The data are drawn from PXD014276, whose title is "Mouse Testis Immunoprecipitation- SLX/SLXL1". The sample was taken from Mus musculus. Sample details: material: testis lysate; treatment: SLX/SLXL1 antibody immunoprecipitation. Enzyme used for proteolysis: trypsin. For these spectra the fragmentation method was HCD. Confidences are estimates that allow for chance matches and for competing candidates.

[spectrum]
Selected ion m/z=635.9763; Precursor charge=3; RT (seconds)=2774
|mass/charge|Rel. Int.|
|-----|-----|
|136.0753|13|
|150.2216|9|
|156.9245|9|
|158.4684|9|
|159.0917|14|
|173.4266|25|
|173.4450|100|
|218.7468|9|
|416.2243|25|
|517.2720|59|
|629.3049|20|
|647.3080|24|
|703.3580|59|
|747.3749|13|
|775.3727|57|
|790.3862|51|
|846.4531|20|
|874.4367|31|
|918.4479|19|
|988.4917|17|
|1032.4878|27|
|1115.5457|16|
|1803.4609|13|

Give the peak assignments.
immonium W 159.0917
y4 416.2243
y5 517.2720
b6-H2O 629.3049
b6 647.3080
y6 703.3580
a7 747.3749
b7 775.3727
y7 790.3862
b8 874.4367
y8 918.4479
b9 988.4917
y9 1032.4878

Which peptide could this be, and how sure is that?
RSNSTTQVNQSWTGSPR (confidence 0.99)

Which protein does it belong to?
Centrosomal protein of 131 kDa (Cep131, Q62036), residues 75 to 91.